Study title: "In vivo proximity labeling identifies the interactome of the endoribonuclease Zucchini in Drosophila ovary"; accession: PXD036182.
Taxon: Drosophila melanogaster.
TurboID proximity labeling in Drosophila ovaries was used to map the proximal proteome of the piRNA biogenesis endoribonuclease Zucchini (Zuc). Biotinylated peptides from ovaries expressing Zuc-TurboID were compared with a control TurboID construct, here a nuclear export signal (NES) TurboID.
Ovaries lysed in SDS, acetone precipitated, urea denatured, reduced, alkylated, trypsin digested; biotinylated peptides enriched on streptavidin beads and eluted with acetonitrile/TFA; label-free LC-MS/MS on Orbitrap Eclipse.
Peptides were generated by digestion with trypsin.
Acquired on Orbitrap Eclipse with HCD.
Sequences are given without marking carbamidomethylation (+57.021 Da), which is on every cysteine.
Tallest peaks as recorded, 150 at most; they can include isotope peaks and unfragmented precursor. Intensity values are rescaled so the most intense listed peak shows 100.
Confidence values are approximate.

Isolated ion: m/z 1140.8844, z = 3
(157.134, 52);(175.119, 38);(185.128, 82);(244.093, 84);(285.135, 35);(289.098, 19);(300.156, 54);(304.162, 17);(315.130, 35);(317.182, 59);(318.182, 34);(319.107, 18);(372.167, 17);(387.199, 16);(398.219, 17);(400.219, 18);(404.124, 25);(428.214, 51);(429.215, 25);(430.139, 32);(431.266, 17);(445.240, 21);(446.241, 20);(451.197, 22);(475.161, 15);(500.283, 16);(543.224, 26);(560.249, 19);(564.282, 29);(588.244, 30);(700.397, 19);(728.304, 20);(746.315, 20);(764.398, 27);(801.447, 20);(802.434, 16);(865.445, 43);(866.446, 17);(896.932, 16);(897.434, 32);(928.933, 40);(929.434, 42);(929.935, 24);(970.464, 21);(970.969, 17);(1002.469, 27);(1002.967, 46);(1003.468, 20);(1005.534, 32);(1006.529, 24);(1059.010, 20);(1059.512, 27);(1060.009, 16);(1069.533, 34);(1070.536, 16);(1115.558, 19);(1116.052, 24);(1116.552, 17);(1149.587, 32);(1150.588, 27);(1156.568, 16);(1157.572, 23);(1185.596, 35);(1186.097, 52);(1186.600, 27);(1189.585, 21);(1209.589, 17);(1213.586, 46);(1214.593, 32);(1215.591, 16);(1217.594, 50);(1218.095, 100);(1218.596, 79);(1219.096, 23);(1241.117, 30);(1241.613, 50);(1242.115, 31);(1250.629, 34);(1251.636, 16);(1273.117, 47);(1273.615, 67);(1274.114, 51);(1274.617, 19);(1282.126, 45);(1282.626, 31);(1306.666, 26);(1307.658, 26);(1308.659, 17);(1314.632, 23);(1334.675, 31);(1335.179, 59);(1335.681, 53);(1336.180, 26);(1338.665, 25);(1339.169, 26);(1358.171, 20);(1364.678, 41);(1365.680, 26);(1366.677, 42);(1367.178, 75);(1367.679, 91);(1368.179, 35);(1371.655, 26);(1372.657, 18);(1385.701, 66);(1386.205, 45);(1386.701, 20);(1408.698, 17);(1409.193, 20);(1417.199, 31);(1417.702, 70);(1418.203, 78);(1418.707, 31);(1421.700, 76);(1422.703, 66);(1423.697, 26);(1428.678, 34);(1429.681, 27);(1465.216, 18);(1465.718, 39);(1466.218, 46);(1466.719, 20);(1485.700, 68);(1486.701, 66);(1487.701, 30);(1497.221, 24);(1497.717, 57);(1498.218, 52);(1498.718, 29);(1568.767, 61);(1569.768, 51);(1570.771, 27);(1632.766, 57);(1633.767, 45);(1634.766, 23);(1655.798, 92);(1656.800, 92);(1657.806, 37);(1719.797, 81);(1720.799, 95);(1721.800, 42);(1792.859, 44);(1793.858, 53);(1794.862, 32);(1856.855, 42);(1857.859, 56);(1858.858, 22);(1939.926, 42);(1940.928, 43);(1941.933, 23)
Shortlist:
* LADQCTGLQGFLIFHSFGGGTGSGFTSLLM[+15.9949]ER (secure, 99%)
Modifications: oxidation on M30
Calculated mass: 3419.6278 Da
Mass error: +1.0 ppm
Explained intensity: 84%
Bond coverage: 26 of 31
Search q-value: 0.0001
Order not fixed by the main ion series: L1-A2, L8-Q9, G10-F11, G24-F25, S27-L28
Annotated peaks:
a2 157.134
y1 175.119
b2 185.128
b3 300.156
y2 304.162
internal ADQ 315.130
internal GFL 318.182
internal CTG 319.107
internal FHS 372.167
y3-CH4SO 387.199
internal IFH 398.219
a4 400.219
internal DQC 404.124
b4 428.214
b4 13C 429.215
internal GFLI 431.266
internal LQGF 446.241
y3 451.197
internal ADQC 475.161
y4-CH4SO 500.283
a5 560.249
y4 564.282
b5 588.244
y6-CH4SO 700.397
b7-H2O 728.304
b7 746.315
y6 764.398
y7-CH4SO 801.447
y7 865.445
y7 13C 866.446
y18-CH4SO++ 896.932
y18-CH4SO++ 13C 897.434
y18++ 928.933
y18++ 13C 929.434
y18++ 13C2 929.935
y19-CH4SO++ 970.464
y19-CH4SO++ 13C 970.969
y19++ 1002.469
y19++ 13C 1002.967
y19++ 13C2 1003.468
y9-CH4SO 1005.534
y9-CH4SO 13C 1006.529
y20++ 1059.010
y20++ 13C 1059.512
y20++ 13C2 1060.009
y9 1069.533
y9 13C 1070.536
y21++ 1115.558
y21++ 13C 1116.052
y21++ 13C2 1116.552
y11-CH4SO 1149.587
y11-CH4SO 13C 1150.588
y10 1156.568
y23-CH4SO++ 1185.596
y23-CH4SO++ 13C 1186.097
y23-CH4SO++ 13C2 1186.600
y11 1213.586
y11 13C 1214.593
y11 13C2 1215.591
y23++ 1217.594
y23++ 13C 1218.095
y23++ 13C2 1218.596
y23++ 13C3 1219.096
y24-NH3++ 1273.117
y24-NH3++ 13C 1273.615
y24-NH3++ 13C2 1274.114
y24-NH3++ 13C3 1274.617
y13-CH4SO 1307.658
y13-CH4SO 13C 1308.659
y12 1314.632
y26-CH4SO++ 1334.675
y26-CH4SO++ 13C 1335.179
y26-CH4SO++ 13C2 1335.681
y26-CH4SO++ 13C3 1336.180
y26-NH3++ 1358.171
y14-CH4SO 1364.678
y14-CH4SO 13C 1365.680
y26++ 1366.677
y26++ 13C 1367.178
y26++ 13C2 1367.679
y26++ 13C3 1368.179
y13 1371.655
y13 13C 1372.657
y27-NH3++ 1408.698
y27-NH3++ 13C 1409.193
y27++ 1417.199
b13 1417.702
b13 13C 1418.707
y15-CH4SO 1421.700
y15-CH4SO 13C 1422.703
y15-CH4SO 13C2 1423.697
y14 1428.678
y14 13C 1429.681
y28-CH4SO++ 1465.216
y28-CH4SO++ 13C 1465.718
y28-CH4SO++ 13C2 1466.218
y28-CH4SO++ 13C3 1466.719
y15 1485.700
y15 13C 1486.701
y15 13C2 1487.701
y28++ 1497.221
y28++ 13C 1497.717
y28++ 13C2 1498.218
y28++ 13C3 1498.718
y16-CH4SO 1568.767
y16-CH4SO 13C 1569.768
y16-CH4SO 13C2 1570.771
y16 1632.766
y16 13C 1633.767
y16 13C2 1634.766
y17-CH4SO 1655.798
y17-CH4SO 13C 1656.800
y17-CH4SO 13C2 1657.806
y17 1719.797
y17 13C 1720.799
y17 13C2 1721.800
y18-CH4SO 1792.859
y18-CH4SO 13C 1793.858
y18-CH4SO 13C2 1794.862
y18 1856.855
y18 13C 1857.859
y18 13C2 1858.858
y19-CH4SO 1939.926
y19-CH4SO 13C 1940.928
y19-CH4SO 13C2 1941.933